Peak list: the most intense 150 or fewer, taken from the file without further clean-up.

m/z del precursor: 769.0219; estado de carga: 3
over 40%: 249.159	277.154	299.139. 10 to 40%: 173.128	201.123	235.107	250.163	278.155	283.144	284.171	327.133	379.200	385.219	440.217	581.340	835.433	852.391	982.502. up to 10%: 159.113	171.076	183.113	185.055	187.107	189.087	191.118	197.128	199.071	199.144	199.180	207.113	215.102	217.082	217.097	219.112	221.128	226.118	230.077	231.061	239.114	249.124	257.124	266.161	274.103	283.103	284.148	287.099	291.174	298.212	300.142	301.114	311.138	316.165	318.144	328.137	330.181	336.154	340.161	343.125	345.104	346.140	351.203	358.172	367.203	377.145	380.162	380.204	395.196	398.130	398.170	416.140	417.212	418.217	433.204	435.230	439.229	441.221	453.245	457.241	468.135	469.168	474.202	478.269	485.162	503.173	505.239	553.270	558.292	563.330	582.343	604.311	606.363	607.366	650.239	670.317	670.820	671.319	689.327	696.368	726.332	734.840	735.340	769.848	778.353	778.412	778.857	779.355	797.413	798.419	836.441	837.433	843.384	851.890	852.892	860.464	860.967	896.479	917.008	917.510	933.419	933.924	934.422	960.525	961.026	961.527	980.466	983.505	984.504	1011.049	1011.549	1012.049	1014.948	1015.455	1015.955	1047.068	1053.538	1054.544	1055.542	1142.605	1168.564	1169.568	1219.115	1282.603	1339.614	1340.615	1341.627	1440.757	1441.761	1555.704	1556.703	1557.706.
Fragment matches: 379.200: y3 +TMK | 478.269: y4 +V | 606.363: y5 +K | 778.412: y7 +GD | 835.433: y8 +G | 982.502: y9 +F | 1053.538: y10 +A | 1168.564: y11 +D | 1282.603: y12 +N | 670.317: y13^2 +G | 734.840: y14^2 +E | 1555.704: y15 +S | 778.353: y15^2 | 851.890: y16^2 +F | 933.419: y17^2 +Y | 1014.948: y18^2 +Y | 277.154: b2 +YL | 440.217: b3 +Y | 726.332: y14-NH3^2 | 843.384: y16-NH3^2 | 249.159: a2 | 230.077: internal-GGD | 274.103: internal-SEG | 283.103: internal-EGN-H2O | 287.099: internal-GND | 301.114: internal-EGN | 358.172: internal-GGDK | 377.145: internal-FGGD | 380.162: internal-YFS-H2O | 398.170: internal-YFS | 416.140: internal-EGND | 474.202: internal-YYF | 250.163: a2 M+1 | 278.155: b2 M+1 | 380.204: y3 M+1 | 441.221: b3 M+1 | 607.366: y5 M+1 | 670.820: y13^2 M+1 | 671.319: y13^2 M+2 | 735.340: y14^2 M+1 | 778.857: y15^2 M+1 | 779.355: y15^2 M+2 | 836.441: y8 M+1 | 852.391: y16^2 M+1 | 852.892: y16^2 M+2 | 933.924: y17^2 M+1 | 934.422: y17^2 M+2 | 983.505: y9 M+1 | 984.504: y9 M+2 | 1015.455: y18^2 M+1 | 1015.955: y18^2 M+2 | 1054.544: y10 M+1 | 1055.542: y10 M+2 | 1169.568: y11 M+1 | 1556.703: y15 M+1 | 1557.706: y15 M+2
Likeliest peptide: YLYYFSEGNDAFGGDKVTMK (99%)
Calculated monoisotopic mass: 2304.0409 Da; Explained intensity: 49%; Observed mass: 2304.044 Da; Stretches of unproven order: Y1-L2, G14-D15, T18-K20

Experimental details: Digestion: trypsin. Peptides were fragmented with HCD and the spectra were recorded on Q Exactive.